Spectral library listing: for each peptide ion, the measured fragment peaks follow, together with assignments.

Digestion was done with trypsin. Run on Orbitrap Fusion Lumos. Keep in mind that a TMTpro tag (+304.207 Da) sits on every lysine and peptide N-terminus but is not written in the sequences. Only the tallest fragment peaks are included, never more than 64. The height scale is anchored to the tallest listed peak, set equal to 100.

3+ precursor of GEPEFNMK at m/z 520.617
120.081; I=61 [F immonium]
149.045; I=8
167.055; I=15
223.064; I=9
226.816; I=31
226.832; I=10
227.102; I=11 [internal-EP]
230.170; I=16
239.095; I=6
262.118; I=7 [internal-FN]
281.051; I=8
294.669; I=5
299.061; I=39
301.059; I=24
305.214; I=12 [whole tag]
344.977; I=9
345.977; I=11
346.975; I=8
359.029; I=6
360.028; I=8
362.237; I=10 [b(1)]
388.288; I=9
404.284; I=5
410.202; I=5
417.034; I=8
418.298; I=7
450.319; I=9
451.320; I=78 [y(1)]
463.285; I=19 [a(2)]
473.267; I=7 [b(2)-H2O]
490.278; I=6
491.278; I=100 [b(2)]
550.388; I=6
580.359; I=8
582.359; I=34 [y(2)]
657.862; I=5
679.376; I=17 [y(3)-NH3]
689.379; I=19 [a(4)]
694.873; I=4
696.404; I=16 [y(3)]
717.373; I=82 [b(4)]
761.969; I=13
762.466; I=24
780.371; I=5
826.444; I=5 [y(4)-NH3]
836.446; I=5 [a(5)]
864.444; I=10 [b(5)]
875.478; I=4
974.556; I=5
978.482; I=5 [b(6)]
1367.820; I=7
1368.807; I=7
ID confidence: very high, 99%

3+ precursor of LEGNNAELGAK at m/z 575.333
201.086; I=4 [internal-AE]
212.139; I=3
225.123; I=4
226.814; I=10
226.830; I=8
230.170; I=9
255.145; I=18
269.087; I=9
272.170; I=8
300.154; I=5 [internal-ELG]
305.214; I=9 [whole tag]
323.223; I=4
359.214; I=4
359.707; I=4
380.119; I=6
385.211; I=4
388.287; I=6
390.303; I=6 [a(1)]
394.216; I=9
407.722; I=8
408.214; I=15
416.727; I=52
418.298; I=50 [b(1)]
442.275; I=6
443.731; I=8
451.319; I=58 [y(1)]
452.246; I=46
468.291; I=14
522.356; I=31 [y(2)]
547.341; I=41 [b(2)]
567.360; I=92
578.374; I=7
579.377; I=100 [y(3)]
583.303; I=43
604.363; I=15 [b(3)]
609.388; I=3
622.429; I=3
662.376; I=2
682.373; I=25
692.462; I=29 [y(4)]
717.407; I=5
718.404; I=58 [b(4)]
779.427; I=3
783.937; I=6
803.494; I=3 [y(5)-H2O]
804.449; I=3 [a(5)]
815.424; I=7 [b(5)-NH3]
821.503; I=10 [y(5)]
832.447; I=29 [b(5)]
845.451; I=3
850.497; I=4
875.488; I=4 [a(6)]
878.495; I=14
903.485; I=14 [b(6)]
971.494; I=6
987.518; I=5
988.520; I=43
992.531; I=43
994.537; I=27
1004.535; I=3 [a(7)]
1015.501; I=6 [b(7)-NH3]
1017.515; I=5
1020.521; I=3
1032.527; I=29 [b(7)]
ID confidence: very high, 99%

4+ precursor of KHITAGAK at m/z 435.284
110.071; I=7 [H immonium]
145.097; I=3
215.138; I=1 [internal-IT]
226.818; I=8
230.113; I=1 [internal-TAG]
230.170; I=3
261.682; I=2 [y(2)^2+]
282.529; I=1
282.865; I=16
292.197; I=11 [b(2)^3+]
320.559; I=4
355.264; I=6
357.570; I=13
363.573; I=10 [b(4)^3+]
369.262; I=33 [b(1)^2+]
371.917; I=5
387.253; I=3 [b(5)^3+]
388.287; I=3
406.260; I=3 [b(6)^3+]
423.292; I=3
423.793; I=21
437.289; I=10
437.791; I=100 [b(2)^2+]
451.320; I=23 [y(1)]
480.335; I=4
494.335; I=4 [b(3)^2+]
503.655; I=1
521.998; I=2
522.359; I=7 [y(2)]
544.857; I=3 [b(4)^2+]
578.376; I=1
579.378; I=25 [y(3)]
581.396; I=2
583.397; I=2
608.886; I=2 [b(6)^2+]
649.415; I=1
650.415; I=12 [y(4)]
689.453; I=1
690.460; I=2
691.460; I=3
717.452; I=3
718.452; I=3
719.459; I=4
733.450; I=1 [y(5)-H2O]
751.462; I=6 [y(5)]
ID confidence: very high, 99%

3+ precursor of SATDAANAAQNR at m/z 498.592
158.092; I=5 [y(1)-NH3]
175.119; I=7 [y(1)]
186.087; I=6 [internal-AN]
199.072; I=3 [internal-TD-H2O]
212.103; I=2
217.081; I=3 [internal-TD]
223.140; I=2
226.828; I=4
240.098; I=3
257.124; I=4 [internal-AAN]
272.135; I=7 [y(2)-NH3]
273.664; I=12
283.139; I=3
289.161; I=6 [y(2)]
311.136; I=2
331.177; I=13
340.183; I=3
352.698; I=3
366.139; I=3
366.696; I=3
374.235; I=3
375.701; I=7
383.167; I=3
392.246; I=15 [b(1)]
400.193; I=7 [y(3)-NH3]
417.220; I=19 [y(3)]
435.290; I=3 [a(2)]
445.271; I=3 [b(2)-H2O]
463.283; I=24 [b(2)]
466.773; I=6
471.230; I=3 [y(4)-NH3]
488.257; I=41 [y(4)]
503.758; I=3
520.305; I=2
536.336; I=1 [a(3)]
542.268; I=2 [y(5)-NH3]
546.321; I=12 [b(3)-H2O]
559.294; I=31 [y(5)]
564.332; I=10 [b(3)]
569.278; I=6
639.281; I=3
656.310; I=15 [y(6)-NH3]
661.347; I=4 [b(4)-H2O]
673.336; I=45 [y(6)]
678.357; I=5
679.358; I=100 [b(4)]
684.305; I=4
722.398; I=3 [a(5)]
727.347; I=11 [y(7)-NH3]
744.374; I=14 [y(7)]
749.393; I=2
750.395; I=33 [b(5)]
793.437; I=2 [a(6)]
798.385; I=4 [y(8)-NH3]
803.422; I=1 [b(6)-H2O]
815.410; I=3 [y(8)]
821.431; I=13 [b(6)]
913.410; I=2 [y(9)-NH3]
930.437; I=2 [y(9)]
ID confidence: very high, 99%

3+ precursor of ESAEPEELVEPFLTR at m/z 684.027
120.080; I=2 [F immonium]
175.119; I=4 [y(1)]
185.164; I=2
199.107; I=9 [internal-EP-CO]
215.138; I=2 [internal-LT]
225.042; I=2
226.811; I=4
226.827; I=10
227.102; I=21 [internal-EP]
239.094; I=3
245.128; I=4 [internal-PF]
259.091; I=4 [internal-EE]
276.166; I=4 [y(2)]
299.060; I=3
317.189; I=5 [y(5)^2+]
328.146; I=3
338.134; I=2 [internal-EPE-H2O]
355.069; I=8
356.144; I=34 [internal-EPE]
358.212; I=3 [internal-PFL]
359.027; I=17
372.224; I=2 [y(3)-NH3]
389.250; I=3 [y(3)]
409.713; I=3
418.299; I=1
418.994; I=2
429.087; I=7
434.256; I=7 [b(1)]
441.244; I=2
451.317; I=1
459.260; I=1 [internal-PFLT]
469.228; I=5 [internal-PEEL]
474.235; I=4
503.277; I=4 [b(2)-H2O]
521.287; I=9 [b(2)]
536.319; I=4 [y(4)]
538.756; I=3
564.330; I=4 [a(3)]
574.318; I=3 [b(3)-H2O]
591.321; I=1
592.325; I=25 [b(3)]
616.343; I=5 [y(5)-NH3]
633.370; I=60 [y(5)]
656.349; I=1 [y(11)-H2O^2+]
693.372; I=13 [a(4)]
703.357; I=2 [b(4)-H2O]
720.364; I=5
721.367; I=100 [b(4)]
744.402; I=5 [y(6)-H2O]
762.412; I=31 [y(6)]
861.480; I=36 [y(7)]
917.472; I=1
929.453; I=2 [b(6)-H2O]
947.462; I=12 [b(6)]
974.564; I=16 [y(8)]
1048.509; I=3 [a(7)]
1058.491; I=2 [b(7)-H2O]
1076.505; I=20 [b(7)]
1085.596; I=2 [y(9)-H2O]
1103.605; I=13 [y(9)]
1189.587; I=4 [b(8)]
1214.643; I=2 [y(10)-H2O]
1232.645; I=5 [y(10)]
1329.702; I=4 [y(11)]
ID confidence: very high, 99%

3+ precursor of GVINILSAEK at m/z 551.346
149.045; I=3
167.055; I=7
221.084; I=10
222.084; I=5
225.043; I=11
226.043; I=7
226.822; I=14
239.095; I=22
240.095; I=12
295.103; I=5
296.104; I=5
299.061; I=8
300.062; I=10
305.214; I=4 [whole tag]
344.718; I=5
355.068; I=2
356.070; I=3
362.236; I=3 [b(1)]
369.121; I=4
370.122; I=8
387.264; I=2
388.288; I=2
401.262; I=4
433.310; I=4 [a(2)]
451.319; I=27 [y(1)]
452.285; I=1
460.301; I=2
461.304; I=34 [b(2)]
546.392; I=2 [a(3)]
547.337; I=1
562.350; I=3 [y(2)-H2O]
574.388; I=24 [b(3)]
580.362; I=23 [y(2)]
607.344; I=1
651.398; I=16 [y(3)]
660.435; I=4 [a(4)]
687.429; I=5
688.430; I=100 [b(4)]
720.423; I=4 [y(4)-H2O]
731.374; I=1
737.431; I=1
738.431; I=32 [y(4)]
745.676; I=1
748.416; I=1
773.518; I=5 [a(5)]
801.514; I=26 [b(5)]
851.513; I=4 [y(5)]
914.603; I=1 [b(6)]
ID confidence: very high, 99%